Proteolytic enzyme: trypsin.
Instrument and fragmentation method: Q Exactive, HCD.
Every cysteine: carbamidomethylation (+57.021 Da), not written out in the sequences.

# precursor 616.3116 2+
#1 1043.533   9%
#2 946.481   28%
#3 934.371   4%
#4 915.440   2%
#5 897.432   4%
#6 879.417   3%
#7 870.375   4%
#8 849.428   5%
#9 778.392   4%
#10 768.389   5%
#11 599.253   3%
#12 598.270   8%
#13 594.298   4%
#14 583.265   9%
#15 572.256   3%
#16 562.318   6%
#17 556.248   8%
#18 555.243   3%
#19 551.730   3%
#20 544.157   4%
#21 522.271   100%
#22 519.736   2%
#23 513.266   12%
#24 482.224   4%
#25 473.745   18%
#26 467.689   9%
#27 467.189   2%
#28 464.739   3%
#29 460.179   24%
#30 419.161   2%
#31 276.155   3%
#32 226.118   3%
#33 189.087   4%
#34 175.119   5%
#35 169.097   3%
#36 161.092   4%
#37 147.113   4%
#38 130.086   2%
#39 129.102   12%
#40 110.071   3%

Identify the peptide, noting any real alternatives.
1. TSPPATDTGKEK [99%]

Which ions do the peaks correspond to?
147.11 [y(1) +K] | 276.16 [y(2) +E] | 562.32 [y(5) +TGK] | 778.39 [y(7) +TD] | 849.43 [y(8) +A] | 946.48 [y(9) +P] | 473.75 [y(9)²⁺] | 1043.53 [y(10) +P] | 522.27 [y(10)²⁺] | 189.09 [b(2) +TS] | 129.10 [y(1)-H2O] | 130.09 [y(1)-NH3] | 464.74 [y(9)-H2O²⁺] | 513.27 [y(10)-H2O²⁺] | 161.09 [a(2)] | 169.10 [PA internal] | 482.22 [PPATD internal]

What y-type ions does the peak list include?
y1, y2, y5, y7, y8, y9 and y10.

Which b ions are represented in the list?
b2.

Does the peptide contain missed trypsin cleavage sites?
1 left uncut: after K10.